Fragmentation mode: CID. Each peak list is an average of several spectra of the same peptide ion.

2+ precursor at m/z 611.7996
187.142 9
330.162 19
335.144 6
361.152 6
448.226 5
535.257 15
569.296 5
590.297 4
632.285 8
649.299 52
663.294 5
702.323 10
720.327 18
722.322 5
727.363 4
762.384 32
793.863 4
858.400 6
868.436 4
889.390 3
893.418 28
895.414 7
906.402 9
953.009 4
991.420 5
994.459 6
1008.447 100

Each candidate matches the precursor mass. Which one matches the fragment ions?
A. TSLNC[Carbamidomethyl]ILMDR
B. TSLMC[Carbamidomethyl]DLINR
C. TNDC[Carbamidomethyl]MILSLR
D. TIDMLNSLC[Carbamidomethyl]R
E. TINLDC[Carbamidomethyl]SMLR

The answer is TIDMLNSLC[Carbamidomethyl]R, option D. Matched b and y fragment ions: 0 for A, 0 for B, 0 for C, 8 for D and 1 for E.

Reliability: 99%
Annotated peaks: y8+ = 1008.447 | y5+ = 649.299 | y6+ = 762.384 | y7+ = 893.418 | b3+ = 330.162 | y4+ = 535.257 | a2+ = 187.142 | int(SLC[Carbamidomethyl]) = 361.152 | y2+ = 335.144 | y8-NH3+ = 991.420 | y3+ = 448.226